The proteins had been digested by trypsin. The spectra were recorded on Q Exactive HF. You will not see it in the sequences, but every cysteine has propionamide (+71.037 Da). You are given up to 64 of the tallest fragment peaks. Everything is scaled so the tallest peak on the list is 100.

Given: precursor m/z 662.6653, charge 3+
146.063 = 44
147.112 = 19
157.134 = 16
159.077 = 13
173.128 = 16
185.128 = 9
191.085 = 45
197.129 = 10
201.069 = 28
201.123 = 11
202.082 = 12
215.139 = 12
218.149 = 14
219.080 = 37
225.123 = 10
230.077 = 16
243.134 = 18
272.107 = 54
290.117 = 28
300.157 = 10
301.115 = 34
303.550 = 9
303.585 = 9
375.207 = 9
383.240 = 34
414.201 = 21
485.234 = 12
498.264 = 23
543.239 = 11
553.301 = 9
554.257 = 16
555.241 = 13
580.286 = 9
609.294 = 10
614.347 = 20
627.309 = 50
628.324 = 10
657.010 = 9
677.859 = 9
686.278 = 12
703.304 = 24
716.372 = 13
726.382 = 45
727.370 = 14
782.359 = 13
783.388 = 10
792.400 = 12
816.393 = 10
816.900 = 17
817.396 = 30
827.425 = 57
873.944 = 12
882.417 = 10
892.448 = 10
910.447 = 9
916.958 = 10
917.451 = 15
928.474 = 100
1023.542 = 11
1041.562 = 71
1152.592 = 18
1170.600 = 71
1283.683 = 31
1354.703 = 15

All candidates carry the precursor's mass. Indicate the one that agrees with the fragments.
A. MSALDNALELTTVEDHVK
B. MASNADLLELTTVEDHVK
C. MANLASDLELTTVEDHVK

A
b and y ions that find a matching peak: 16 for A, 14 for B and 13 for C.

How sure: almost certain, 99%
Peak labels:
- 147.112: y1
- 157.134: int AL-CO
- 159.077: int SA
- 173.128: int TV-CO
- 185.128: int AL
- 191.085: a2
- 197.129: int LT-H2O
- 201.069: b2-H2O
- 201.123: int TV
- 202.082: int DN-CO
- 215.139: int LT
- 219.080: b2
- 225.123: int LE-H2O
- 230.077: int DN
- 243.134: int LE
- 272.107: b3-H2O
- 290.117: b3
- 300.157: int ALD
- 301.115: int DNA
- 383.240: y3
- 414.201: int ALDN
- 498.264: y4
- 609.294: y5-H2O
- 627.309: y5
- 677.859: y12^2
- 686.278: b7-NH3
- 703.304: b7
- 726.382: y6
- 783.388: y14-H2O^2
- 792.400: y14^2
- 816.393: b8
- 827.425: y7
- 928.474: y8
- 1023.542: y9-H2O
- 1041.562: y9
- 1152.592: y10-H2O
- 1170.600: y10
- 1283.683: y11